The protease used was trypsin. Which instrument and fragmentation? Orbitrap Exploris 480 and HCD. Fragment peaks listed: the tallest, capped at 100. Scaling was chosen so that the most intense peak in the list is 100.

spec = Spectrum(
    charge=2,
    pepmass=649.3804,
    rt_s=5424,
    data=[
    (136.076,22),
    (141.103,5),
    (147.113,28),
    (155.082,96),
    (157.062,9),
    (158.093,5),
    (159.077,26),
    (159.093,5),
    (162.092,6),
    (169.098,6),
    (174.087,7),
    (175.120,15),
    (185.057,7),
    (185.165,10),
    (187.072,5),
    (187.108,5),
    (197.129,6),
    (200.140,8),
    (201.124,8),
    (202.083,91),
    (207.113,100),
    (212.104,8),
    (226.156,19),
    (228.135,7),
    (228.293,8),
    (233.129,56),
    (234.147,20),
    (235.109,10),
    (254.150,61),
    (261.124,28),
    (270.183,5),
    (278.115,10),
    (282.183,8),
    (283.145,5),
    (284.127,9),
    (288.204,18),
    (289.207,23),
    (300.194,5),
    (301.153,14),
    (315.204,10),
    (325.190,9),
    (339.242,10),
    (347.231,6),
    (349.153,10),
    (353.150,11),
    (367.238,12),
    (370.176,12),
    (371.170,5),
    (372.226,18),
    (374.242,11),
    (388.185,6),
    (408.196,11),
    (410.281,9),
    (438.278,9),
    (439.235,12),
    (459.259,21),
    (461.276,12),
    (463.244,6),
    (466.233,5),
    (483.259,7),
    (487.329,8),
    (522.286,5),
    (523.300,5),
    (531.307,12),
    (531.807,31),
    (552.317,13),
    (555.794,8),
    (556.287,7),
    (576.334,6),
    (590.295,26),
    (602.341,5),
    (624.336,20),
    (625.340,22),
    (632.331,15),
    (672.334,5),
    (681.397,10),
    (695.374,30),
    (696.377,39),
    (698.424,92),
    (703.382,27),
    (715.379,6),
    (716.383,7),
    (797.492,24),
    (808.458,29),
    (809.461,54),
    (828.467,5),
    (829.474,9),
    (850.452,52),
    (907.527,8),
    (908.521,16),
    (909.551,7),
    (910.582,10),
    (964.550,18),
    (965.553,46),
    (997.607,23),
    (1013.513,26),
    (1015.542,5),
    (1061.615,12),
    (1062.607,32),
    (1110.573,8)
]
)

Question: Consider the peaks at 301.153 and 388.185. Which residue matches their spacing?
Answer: Observed 87.032, residue mass 87.032, matched to serine (S).

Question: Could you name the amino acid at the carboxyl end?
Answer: K, lysine.

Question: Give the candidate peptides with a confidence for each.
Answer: SNVSLVPNLNLK (0.99)

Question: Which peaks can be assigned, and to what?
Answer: 147.113 (y1); 174.087 (a2); 185.057 (b2-NH3); 202.083 (b2); 282.183 (internal-VSL-H2O); 283.145 (b3-H2O); 284.127 (b3-NH3); 300.194 (internal-VSL); 301.153 (b3); 325.190 (internal-PNL); 370.176 (b4-H2O); 374.242 (y3); 388.185 (b4); 439.235 (internal-PNLN); 483.259 (b5-H2O); 487.329 (y4); 552.317 (internal-PNLNL); 681.397 (y6-NH3); 698.424 (y6); 797.492 (y7); 910.582 (y8); 997.607 (y9)
Another precursor seems to contribute: SFPGVLAYNISK/2 at m/z 648.35, with 234.147 (y2); 235.109 (b2); 347.231 (y3); 461.276 (y4); 624.336 (y5); 695.374 (y6); 808.458 (y7); 907.527 (y8); 964.550 (y9)